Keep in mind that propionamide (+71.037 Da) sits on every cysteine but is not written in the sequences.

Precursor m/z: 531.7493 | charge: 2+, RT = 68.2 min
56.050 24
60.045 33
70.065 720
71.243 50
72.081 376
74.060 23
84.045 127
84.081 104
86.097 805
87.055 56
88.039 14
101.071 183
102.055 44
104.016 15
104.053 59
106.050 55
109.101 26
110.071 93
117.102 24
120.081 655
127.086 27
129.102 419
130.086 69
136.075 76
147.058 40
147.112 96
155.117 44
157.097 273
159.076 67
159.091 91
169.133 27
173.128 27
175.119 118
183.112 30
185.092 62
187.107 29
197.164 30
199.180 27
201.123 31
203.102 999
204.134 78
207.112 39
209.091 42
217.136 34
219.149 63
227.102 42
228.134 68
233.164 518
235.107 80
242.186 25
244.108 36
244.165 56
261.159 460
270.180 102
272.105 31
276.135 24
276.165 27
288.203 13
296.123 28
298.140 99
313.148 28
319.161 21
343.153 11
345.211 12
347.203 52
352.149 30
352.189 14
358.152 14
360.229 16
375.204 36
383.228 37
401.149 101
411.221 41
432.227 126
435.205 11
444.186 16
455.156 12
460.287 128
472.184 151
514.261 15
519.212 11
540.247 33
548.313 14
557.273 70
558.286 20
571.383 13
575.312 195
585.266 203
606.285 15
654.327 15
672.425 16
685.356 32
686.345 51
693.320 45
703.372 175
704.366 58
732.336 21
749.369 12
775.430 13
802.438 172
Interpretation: CPEALFQPS [50%] / CPEAIFQPS [50%]
Leucine and isoleucine cannot be told apart here.
Peak identities for the leading candidate: 60.045: imm S; 70.065: imm P; 84.045: imm E-H2O; 86.097: imm L/I; 88.039: y1-H2O; 101.071: imm Q; 102.055: imm E; 106.050: y1; 120.081: imm F; 147.058: a1; 185.092: y2-H2O; 203.102: y2; 244.108: a2; 272.105: b2; 298.140: internal-PEA; 313.148: y3-H2O; 401.149: b3; 411.221: internal-PEAL; 472.184: b4; 557.273: a5; 585.266: b5; 686.345: internal-PEALFQ; 732.336: b6

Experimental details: The sample was taken from Homo sapiens. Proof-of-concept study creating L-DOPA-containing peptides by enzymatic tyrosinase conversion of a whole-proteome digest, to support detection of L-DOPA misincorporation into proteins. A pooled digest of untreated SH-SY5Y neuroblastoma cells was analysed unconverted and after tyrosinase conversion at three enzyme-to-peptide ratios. Sample details: strain: SH-SY5Y; material: cell lysate tryptic digest (pooled, untreated cells); treatment: none (unconverted control digest); dose: none. Protease used: trypsin. The data come from Q Exactive.